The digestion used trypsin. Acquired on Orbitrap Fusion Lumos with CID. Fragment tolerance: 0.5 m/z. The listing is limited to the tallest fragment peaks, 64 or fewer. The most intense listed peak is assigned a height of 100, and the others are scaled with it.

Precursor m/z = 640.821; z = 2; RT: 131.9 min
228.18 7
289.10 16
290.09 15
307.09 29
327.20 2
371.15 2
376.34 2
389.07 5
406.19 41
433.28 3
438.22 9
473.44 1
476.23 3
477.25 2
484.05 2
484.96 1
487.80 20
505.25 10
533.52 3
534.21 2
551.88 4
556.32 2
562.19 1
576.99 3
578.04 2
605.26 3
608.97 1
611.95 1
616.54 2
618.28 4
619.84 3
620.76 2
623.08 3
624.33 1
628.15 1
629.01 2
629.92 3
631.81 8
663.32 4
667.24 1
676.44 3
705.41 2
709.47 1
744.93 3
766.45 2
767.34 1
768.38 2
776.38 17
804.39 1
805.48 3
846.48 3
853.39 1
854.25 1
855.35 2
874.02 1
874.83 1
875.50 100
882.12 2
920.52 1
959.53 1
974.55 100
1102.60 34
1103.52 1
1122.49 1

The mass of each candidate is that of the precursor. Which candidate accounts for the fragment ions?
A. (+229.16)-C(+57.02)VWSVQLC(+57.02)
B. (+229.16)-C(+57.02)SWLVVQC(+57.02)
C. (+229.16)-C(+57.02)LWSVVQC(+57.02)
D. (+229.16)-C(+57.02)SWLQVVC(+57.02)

Selected: B, (+229.16)-C(+57.02)SWLVVQC(+57.02). Matched b and y ions: 1 for A, 11 for B, 7 for C and 7 for D.

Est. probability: 99%
Interpreted peaks: 307.09 is y2 | 406.19 is y3 | 505.25 is y4 | 618.28 is y5 | 663.32 is b3 | 776.38 is b4 | 875.50 is b5 | 974.55 is b6 | 1102.60 is b7 | 289.10 is y2-H2O | 389.07 is y3-NH3 | 631.81 is p-H2O++ | 1103.52 is b7 13C